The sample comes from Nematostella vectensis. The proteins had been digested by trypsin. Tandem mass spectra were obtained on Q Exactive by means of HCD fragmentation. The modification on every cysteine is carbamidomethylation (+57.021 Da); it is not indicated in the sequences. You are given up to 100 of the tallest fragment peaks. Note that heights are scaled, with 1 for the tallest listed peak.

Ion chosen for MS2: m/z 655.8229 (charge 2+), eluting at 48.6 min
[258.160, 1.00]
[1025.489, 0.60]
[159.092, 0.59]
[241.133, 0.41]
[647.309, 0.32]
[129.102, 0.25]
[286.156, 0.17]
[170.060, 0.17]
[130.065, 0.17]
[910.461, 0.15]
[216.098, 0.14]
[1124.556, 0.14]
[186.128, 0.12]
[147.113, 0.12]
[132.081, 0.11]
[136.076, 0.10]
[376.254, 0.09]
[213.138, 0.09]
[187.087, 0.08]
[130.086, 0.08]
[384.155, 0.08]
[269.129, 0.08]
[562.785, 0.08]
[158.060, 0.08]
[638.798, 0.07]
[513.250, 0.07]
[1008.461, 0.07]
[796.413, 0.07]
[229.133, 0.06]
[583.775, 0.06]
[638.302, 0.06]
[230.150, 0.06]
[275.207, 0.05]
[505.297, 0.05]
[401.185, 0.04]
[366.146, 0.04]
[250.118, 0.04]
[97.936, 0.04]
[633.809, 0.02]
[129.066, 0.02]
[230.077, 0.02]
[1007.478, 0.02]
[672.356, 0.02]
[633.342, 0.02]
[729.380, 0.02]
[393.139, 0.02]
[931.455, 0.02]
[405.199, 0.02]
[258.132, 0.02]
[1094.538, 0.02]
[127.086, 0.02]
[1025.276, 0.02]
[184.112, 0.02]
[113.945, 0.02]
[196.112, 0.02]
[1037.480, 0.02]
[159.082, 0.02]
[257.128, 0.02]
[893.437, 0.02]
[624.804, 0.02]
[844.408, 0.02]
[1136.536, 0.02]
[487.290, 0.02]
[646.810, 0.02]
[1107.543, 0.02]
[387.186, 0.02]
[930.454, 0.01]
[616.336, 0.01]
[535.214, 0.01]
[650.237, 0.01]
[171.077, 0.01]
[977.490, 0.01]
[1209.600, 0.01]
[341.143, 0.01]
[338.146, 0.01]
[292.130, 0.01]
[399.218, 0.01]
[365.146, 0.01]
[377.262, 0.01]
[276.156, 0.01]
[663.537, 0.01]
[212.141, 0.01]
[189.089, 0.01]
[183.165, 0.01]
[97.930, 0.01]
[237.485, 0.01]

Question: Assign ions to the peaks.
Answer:
- y1, 147.11
- y2, 275.21
- y3, 376.25
- y4, 505.30
- y6, 796.41
- y7, 910.46
- y8, 1025.49
- y8++, 513.25
- y9, 1124.56
- y9++, 562.79
- b2, 286.16
- b3, 401.19
- y1-H2O, 129.10
- y1-NH3, 130.09
- y4-H2O, 487.29
- y5-NH3, 616.34
- y7-NH3, 893.44
- y8-H2O, 1007.48
- y8-NH3, 1008.46
- y9-NH3, 1107.54
- a2, 258.16
- precursor-H2O++, 646.81
- precursor-NH3++, 647.31
- internal TK-H2O, 212.14
- internal DN, 230.08
- internal TK, 230.15
- internal YQ, 292.13
- internal DNY, 393.14
- internal NYQE, 535.21
- immonium Y, 136.08
- immonium W, 159.09

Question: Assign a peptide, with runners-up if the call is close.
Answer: WVDNYQETKK (very strong)